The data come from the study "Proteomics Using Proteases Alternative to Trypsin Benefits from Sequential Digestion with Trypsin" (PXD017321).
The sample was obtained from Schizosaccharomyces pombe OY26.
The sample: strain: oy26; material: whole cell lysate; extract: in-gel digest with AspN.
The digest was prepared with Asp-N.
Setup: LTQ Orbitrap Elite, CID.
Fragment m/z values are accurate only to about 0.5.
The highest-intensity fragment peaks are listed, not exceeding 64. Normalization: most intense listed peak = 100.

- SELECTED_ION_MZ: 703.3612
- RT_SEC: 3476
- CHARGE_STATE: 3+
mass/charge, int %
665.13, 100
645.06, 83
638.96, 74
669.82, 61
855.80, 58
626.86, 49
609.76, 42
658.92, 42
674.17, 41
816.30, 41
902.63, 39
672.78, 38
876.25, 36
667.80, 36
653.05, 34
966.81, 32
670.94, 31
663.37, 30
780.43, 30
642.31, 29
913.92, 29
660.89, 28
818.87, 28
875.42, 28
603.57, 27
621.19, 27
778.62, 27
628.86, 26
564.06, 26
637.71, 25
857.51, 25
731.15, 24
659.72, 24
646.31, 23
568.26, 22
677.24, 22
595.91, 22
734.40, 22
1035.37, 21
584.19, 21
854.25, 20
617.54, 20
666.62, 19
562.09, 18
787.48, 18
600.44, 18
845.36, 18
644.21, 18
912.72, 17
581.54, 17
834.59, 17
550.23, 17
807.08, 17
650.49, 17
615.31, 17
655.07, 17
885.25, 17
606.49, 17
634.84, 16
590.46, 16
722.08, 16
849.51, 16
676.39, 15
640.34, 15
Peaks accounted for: y16+++ (665.13); b14++ (902.63); b15++ (966.81); y14++ (875.42); y7 (857.51)
Best match: DDKNWIKHTLTWQHKTG
Match confidence: 90%
Modified residues: none | Theoretical neutral mass: 2107.0599 Da | Mass error: +0.9 ppm | Intensity explained: 12% | Bonds covered: 5 of 16 | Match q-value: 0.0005 | From protein: Probable succinate dehydrogenase [ubiquinone] flavoprotein subunit, mitochondrial (sdh1, Q9UTJ7) | Location: 595-611 | Protein's organism: Schizosaccharomyces pombe | Measured neutral mass: 2107.062 Da